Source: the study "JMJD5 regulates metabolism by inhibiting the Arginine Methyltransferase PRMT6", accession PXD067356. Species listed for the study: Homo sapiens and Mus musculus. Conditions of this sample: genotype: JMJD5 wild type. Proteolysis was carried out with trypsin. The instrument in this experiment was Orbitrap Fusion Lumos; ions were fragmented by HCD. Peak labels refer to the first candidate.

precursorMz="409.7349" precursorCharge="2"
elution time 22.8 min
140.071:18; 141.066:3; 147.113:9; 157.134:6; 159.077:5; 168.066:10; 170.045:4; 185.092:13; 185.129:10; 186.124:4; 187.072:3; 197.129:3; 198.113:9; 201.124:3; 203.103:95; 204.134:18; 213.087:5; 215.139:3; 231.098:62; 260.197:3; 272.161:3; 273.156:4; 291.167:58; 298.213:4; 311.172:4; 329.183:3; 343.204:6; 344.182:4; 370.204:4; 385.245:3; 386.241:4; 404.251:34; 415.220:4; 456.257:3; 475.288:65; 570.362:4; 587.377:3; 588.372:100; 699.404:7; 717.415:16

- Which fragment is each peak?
  147.113 = y1 | 204.134 = y2 | 291.167 = y3 | 404.251 = y4 | 475.288 = y5 | 588.372 = y6 | 717.415 = y7 | 231.098 = b2 | 344.182 = b3 | 415.220 = b4 | 186.124 = y2-H2O | 273.156 = y3-H2O | 386.241 = y4-H2O | 570.362 = y6-H2O | 699.404 = y7-H2O | 213.087 = b2-H2O | 203.103 = a2 | 157.134 = int. IA-CO | 185.129 = int. IA | 201.124 = int. LS | 272.161 = int. ALS | 298.213 = int. IAL | 329.183 = int. ALSG | 385.245 = int. IALS

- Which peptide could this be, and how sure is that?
  TEIALSGK (99%)

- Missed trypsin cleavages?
  Zero.